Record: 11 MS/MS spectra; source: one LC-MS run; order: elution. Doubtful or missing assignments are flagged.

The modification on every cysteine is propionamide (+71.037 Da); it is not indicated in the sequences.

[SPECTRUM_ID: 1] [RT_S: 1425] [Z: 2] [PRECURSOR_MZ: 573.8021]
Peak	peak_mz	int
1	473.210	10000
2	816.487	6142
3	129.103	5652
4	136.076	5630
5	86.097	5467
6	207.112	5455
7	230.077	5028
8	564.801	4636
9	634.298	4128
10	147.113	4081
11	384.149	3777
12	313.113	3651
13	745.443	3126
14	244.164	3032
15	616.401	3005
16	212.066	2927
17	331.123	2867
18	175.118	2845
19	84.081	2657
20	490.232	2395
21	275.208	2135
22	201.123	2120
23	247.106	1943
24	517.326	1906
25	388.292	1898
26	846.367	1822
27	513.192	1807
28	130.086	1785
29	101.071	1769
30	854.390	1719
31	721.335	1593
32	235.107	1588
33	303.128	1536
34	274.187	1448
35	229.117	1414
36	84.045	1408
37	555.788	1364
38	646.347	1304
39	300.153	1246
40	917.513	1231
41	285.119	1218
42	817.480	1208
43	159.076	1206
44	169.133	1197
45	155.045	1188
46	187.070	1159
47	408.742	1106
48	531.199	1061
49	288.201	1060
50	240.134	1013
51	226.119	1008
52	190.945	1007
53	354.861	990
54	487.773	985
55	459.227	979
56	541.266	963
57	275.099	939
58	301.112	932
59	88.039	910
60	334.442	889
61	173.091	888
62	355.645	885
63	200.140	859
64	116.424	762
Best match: (+27.99)-GSGTAEVELKK
Assignment confidence: fairly high
Elemental formula: C48H83N13O19; Explained intensity: 55%; Measured neutral mass: 1145.590 Da; Order taken from the database: G1-S2
Fragment matches: 84.045 immonium E-H2O, 84.081 immonium K-NH3, 86.097 immonium L/I, 129.103 y1-H2O, 130.086 y1-NH3, 147.113 y1, 155.045 b2-H2O, 159.076 internal GT, 173.091 internal TA, 201.123 internal EV-CO, 212.066 b3-H2O, 229.117 internal EV, 230.077 b3, 275.208 y2, 300.153 internal AEV, 303.128 a4, 313.113 b4-H2O, 331.123 b4, 384.149 b5-H2O, 388.292 y3, 408.742 y7++, 487.773 y9++, 513.192 b6-H2O, 517.326 y4, 531.199 b6, 564.801 p-H2O++, 616.401 y5, 745.443 y6, 816.487 y7, 854.390 b9-H2O, 917.513 y8

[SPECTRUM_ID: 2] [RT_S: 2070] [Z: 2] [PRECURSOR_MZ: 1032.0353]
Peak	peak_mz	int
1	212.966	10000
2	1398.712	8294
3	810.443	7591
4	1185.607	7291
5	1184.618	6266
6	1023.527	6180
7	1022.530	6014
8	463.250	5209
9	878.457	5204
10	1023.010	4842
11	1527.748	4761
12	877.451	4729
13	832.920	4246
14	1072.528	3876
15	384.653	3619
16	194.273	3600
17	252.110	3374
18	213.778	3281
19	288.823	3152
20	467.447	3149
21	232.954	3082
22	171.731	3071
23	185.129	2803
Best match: ALVNHENVISCPHLGASTK with an M+2 precursor
Assignment confidence: low
Measured neutral mass: 2062.056 Da (M+2 peak)
Fragment matches: 185.129 b2, 463.250 y5, 810.443 y8, 877.451 b8, 878.457 b8 isotope, 1022.530 p-NH3++, 1184.618 y11

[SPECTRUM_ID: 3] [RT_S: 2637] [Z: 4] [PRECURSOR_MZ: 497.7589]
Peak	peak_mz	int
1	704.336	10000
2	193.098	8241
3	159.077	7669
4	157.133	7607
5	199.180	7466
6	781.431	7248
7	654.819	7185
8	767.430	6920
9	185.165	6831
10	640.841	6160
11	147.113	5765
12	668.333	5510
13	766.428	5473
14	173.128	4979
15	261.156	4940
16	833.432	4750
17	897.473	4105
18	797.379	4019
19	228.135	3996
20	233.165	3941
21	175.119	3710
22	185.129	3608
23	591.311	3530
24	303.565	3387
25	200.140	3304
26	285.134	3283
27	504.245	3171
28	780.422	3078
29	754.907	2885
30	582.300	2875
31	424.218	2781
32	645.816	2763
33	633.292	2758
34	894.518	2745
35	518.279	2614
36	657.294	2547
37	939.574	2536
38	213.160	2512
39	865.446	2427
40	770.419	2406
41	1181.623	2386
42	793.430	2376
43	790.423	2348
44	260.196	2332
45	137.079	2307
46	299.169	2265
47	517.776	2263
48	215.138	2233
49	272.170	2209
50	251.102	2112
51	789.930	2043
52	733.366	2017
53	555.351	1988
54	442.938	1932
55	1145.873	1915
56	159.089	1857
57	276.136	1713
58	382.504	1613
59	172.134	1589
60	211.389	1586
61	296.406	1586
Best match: TGYSANIVFHTKPFYGGK with an M+1 precursor
Assignment confidence: high
Elemental formula: C94H135N23O25; Explained intensity: 27%; Measured neutral mass: 1987.006 Da (M+1 peak); Order taken from the database: T1-G2, A5-I7, T11-K12, P13-F14
Fragment matches: 147.113 y1, 159.077 b2, 261.156 y3, 299.169 internal ANI, 424.218 y4, 517.776 y9++, 518.279 y9++ isotope, 582.300 y10-H2O++, 591.311 y10++, 640.841 y11++, 668.333 y6, 789.930 y14++, 833.432 y15++, 897.473 y8, 1181.623 y10

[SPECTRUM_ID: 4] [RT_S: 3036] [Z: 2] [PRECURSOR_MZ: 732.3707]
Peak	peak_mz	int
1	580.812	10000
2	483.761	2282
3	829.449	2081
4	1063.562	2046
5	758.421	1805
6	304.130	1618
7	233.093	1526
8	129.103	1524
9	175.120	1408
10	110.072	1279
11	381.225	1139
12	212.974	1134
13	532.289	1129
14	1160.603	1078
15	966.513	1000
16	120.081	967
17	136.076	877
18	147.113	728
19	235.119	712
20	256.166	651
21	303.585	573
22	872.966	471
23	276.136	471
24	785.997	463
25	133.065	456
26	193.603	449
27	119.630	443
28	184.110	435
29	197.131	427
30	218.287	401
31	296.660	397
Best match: (+27.99)-FGAPPHAGGGIGLER
Assignment confidence: fairly high
Elemental formula: C65H98N20O19; Explained intensity: 74%; Measured neutral mass: 1462.727 Da; Order taken from the database: F1-G2, G8-L13
Fragment matches: 110.072 immonium H, 120.081 immonium F, 175.120 y1, 233.093 b2, 235.119 internal PH, 276.136 a3, 304.130 b3, 483.761 y10++, 532.289 y11++, 580.812 y12++, 758.421 y8, 829.449 y9, 966.513 y10, 1063.562 y11, 1160.603 b13

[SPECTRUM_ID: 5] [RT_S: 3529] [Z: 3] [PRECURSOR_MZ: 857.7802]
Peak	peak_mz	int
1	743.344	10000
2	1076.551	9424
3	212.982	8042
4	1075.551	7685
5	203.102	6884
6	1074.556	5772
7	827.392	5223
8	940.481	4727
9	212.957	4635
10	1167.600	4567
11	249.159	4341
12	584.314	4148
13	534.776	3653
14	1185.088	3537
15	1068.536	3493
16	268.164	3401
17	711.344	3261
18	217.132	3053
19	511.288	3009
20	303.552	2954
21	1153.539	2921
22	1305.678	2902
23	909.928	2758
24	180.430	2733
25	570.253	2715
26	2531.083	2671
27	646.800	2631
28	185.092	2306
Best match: (+27.99)-NRPSSGSLIQVVTTEGKTELTAASP
Assignment confidence: very low
Measured neutral mass: 2570.319 Da
Fragment matches: 185.092 y2-H2O, 203.102 y2, 534.776 b10++, 570.253 b5, 584.314 b11++, 827.392 b8, 940.481 b9, 1068.536 b10, 1167.600 b11, 1305.678 y13

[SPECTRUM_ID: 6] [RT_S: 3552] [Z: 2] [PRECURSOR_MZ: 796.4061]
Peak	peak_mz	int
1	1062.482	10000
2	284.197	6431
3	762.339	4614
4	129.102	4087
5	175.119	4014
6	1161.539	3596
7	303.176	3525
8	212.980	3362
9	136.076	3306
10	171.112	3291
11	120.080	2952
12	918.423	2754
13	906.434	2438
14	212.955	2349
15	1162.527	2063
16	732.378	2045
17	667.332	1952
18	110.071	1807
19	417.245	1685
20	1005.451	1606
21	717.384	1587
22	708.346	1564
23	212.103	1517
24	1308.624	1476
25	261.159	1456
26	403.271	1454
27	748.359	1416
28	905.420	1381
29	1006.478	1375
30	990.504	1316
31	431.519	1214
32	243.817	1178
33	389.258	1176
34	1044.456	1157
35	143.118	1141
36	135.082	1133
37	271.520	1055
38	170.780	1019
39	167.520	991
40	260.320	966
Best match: GILFVGSGVSGGE(+14.02)DGAR
Assignment confidence: medium
Runners-up: GILFVGSGVSGGED(+14.02)GAR [very low]
Localization is not certain.
Measured neutral mass: 1590.798 Da
Fragment matches (first sequence): 120.080 immonium F, 143.118 a2, 171.112 b2, 175.119 y1, 261.159 internal LF, 284.197 b3, 303.176 y3, 762.339 y8, 918.423 y10, 1005.451 y11, 1044.456 y12-H2O, 1062.482 y12, 1161.539 y13, 1308.624 y14

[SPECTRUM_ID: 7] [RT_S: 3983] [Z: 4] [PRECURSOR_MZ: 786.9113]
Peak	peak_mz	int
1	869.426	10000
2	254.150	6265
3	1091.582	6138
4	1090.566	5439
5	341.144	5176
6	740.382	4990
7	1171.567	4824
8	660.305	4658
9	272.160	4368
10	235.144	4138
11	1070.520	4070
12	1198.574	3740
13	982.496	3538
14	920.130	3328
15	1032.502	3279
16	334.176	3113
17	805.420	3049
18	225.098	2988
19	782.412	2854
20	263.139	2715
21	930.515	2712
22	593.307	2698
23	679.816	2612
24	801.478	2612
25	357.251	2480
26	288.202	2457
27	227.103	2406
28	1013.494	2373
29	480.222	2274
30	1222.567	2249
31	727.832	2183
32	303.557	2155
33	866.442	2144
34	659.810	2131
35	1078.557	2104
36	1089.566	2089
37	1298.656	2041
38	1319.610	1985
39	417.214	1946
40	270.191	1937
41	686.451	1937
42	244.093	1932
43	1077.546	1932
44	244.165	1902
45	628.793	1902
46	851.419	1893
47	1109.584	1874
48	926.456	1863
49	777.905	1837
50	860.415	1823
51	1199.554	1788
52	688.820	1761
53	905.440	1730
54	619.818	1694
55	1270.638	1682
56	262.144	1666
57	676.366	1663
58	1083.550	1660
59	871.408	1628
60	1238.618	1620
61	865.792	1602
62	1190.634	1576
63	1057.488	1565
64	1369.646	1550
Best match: unassigned
Measured neutral mass: 3143.616 Da

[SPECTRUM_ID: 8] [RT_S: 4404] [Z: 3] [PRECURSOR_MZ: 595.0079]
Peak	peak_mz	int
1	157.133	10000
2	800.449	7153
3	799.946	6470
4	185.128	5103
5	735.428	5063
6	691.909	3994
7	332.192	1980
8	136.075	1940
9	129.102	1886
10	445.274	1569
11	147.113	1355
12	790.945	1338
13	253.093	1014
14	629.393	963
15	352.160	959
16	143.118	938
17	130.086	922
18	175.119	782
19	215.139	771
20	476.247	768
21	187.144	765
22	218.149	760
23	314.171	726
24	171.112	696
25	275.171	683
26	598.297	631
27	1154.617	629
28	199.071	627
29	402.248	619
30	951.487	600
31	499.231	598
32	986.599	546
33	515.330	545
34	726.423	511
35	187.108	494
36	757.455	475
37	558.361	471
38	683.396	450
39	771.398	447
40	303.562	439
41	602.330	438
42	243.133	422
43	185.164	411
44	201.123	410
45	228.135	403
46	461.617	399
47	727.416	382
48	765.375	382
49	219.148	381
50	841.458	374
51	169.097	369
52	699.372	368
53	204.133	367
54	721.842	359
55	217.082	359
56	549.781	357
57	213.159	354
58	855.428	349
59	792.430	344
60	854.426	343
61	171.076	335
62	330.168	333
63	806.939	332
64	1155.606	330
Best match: ALESPE(+14.02)RPFLAILGGAK
Assignment confidence: medium
Runners-up: ALESPER(+14.02)PFLAILGGAK [very low]
Localization is not certain.
Measured neutral mass: 1782.002 Da
Fragment matches (first sequence): 129.102 y1-H2O, 130.086 y1-NH3, 143.118 internal LG-CO, 147.113 y1, 157.133 a2, 171.112 internal LG, 185.128 b2, 199.071 internal ES-H2O, 201.123 y2-NH3, 215.139 internal LE-CO, 217.082 internal ES, 218.149 y2, 228.135 internal LGG, 243.133 internal LE, 275.171 y3, 314.171 b3, 332.192 y4, 445.274 y5, 558.361 y6, 629.393 y7, 683.396 y13-NH3++, 691.909 y13++, 735.428 y14++, 790.945 y15-H2O++, 799.946 y15++, 800.449 y15++ isotope, 986.599 y10, 1154.617 b10

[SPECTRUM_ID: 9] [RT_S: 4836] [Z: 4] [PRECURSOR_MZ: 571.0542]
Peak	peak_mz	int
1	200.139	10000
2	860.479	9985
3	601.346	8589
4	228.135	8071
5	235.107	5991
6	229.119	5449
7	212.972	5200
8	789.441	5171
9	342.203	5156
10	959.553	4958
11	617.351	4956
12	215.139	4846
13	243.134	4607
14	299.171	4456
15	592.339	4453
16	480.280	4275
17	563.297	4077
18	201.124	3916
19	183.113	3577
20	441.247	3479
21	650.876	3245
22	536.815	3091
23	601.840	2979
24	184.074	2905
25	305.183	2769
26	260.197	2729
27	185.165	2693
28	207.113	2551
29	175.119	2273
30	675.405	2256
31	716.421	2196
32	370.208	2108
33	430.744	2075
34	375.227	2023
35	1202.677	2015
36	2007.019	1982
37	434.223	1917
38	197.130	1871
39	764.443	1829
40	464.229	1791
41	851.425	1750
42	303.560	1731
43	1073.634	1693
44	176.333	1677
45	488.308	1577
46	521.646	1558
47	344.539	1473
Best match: NLAAAYDNFVELVANLKEGTK with an M+1 precursor
Assignment confidence: high
Elemental formula: C102H162N26O33; Explained intensity: 67%; Measured neutral mass: 2280.188 Da (M+1 peak); Order taken from the database: N1-L2, Y6-F9, L16-K17, G19-K21
Fragment matches: 200.139 a2, 201.124 internal VE-CO, 207.113 internal AY-CO, 215.139 internal EL-CO, 228.135 b2, 229.119 internal VE, 235.107 internal AY, 243.134 internal EL, 299.171 b3, 305.183 y3, 342.203 internal VEL, 370.208 b4, 430.744 y8++, 434.223 y4, 441.247 b5, 480.280 y9++, 536.815 y10++, 592.339 y11-H2O++, 601.346 y11++, 650.876 y12++, 675.405 y6, 789.441 y7, 860.479 y8, 959.553 y9

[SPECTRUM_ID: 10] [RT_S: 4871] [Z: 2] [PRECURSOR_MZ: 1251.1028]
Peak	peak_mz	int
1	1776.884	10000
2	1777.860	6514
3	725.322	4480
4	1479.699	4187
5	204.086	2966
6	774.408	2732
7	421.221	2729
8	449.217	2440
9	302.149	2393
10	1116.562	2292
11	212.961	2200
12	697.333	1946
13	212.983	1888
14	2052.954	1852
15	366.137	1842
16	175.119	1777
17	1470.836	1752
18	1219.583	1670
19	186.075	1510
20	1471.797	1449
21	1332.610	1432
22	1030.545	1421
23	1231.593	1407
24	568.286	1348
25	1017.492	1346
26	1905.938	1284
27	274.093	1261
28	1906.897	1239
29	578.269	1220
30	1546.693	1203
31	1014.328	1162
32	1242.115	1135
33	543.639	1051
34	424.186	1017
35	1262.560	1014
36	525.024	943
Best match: PGFFFEPTVFTDVQDHMFIAR
Assignment confidence: high
Elemental formula: C119H165N27O31S; Explained intensity: 55%; Measured neutral mass: 2500.191 Da; Order taken from the database: P1-F3, P7-V9, F10-T11, Q14-D15, H16-A20
Fragment matches: 175.119 y1, 302.149 b3, 421.221 a4, 424.186 internal FFE, 449.217 b4, 578.269 b5-H2O, 697.333 a6, 725.322 b6, 774.408 y6, 1017.492 y8, 1116.562 y9, 1231.593 y10, 1479.699 y12, 1776.884 y15, 1905.938 y16, 2052.954 y17

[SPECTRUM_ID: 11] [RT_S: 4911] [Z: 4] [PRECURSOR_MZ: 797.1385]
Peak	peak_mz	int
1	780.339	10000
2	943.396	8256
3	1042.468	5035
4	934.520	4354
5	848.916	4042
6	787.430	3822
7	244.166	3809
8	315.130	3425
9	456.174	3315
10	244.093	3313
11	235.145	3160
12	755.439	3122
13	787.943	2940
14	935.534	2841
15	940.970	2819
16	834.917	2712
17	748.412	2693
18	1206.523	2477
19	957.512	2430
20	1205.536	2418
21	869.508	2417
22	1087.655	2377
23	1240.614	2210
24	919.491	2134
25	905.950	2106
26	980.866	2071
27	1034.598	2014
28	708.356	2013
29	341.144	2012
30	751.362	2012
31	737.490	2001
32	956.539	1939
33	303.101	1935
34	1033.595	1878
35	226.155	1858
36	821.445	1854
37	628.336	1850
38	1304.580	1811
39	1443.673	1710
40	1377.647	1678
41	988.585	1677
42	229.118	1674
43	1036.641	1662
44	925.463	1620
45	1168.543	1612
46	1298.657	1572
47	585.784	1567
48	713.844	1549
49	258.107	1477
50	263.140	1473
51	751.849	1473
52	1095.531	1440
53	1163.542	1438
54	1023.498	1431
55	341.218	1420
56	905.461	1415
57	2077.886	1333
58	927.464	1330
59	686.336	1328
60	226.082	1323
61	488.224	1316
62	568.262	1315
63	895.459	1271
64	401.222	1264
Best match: DPQDPIMKEEIFGPVLAVYVYPDEEYK with an M+1 precursor
Assignment confidence: fairly high
Elemental formula: C148H218N30O46S; Explained intensity: 31%; Measured neutral mass: 3184.525 Da (M+1 peak); Order taken from the database: D1-Q3, P5-K8, E9-F12, G13-V15, P22-D23, E24-K27
Fragment matches: 341.144 b3, 456.174 b4, 568.262 y4, 713.844 b12-NH3++, 780.339 y6, 848.916 b15++, 905.461 b16++, 925.463 b8, 940.970 b17++, 943.396 y7, 1042.468 y8, 1205.536 y9, 1304.580 y10, 1443.673 b12

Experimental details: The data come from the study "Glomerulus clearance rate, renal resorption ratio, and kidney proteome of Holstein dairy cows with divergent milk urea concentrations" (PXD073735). Material from Bos taurus was analysed. Experimental condition: strain: German Holstein; material: kidney cortex and medulla; medium: total mixed ration, 15% crude protein. The digest was prepared with trypsin. The spectra were recorded on Q Exactive HF.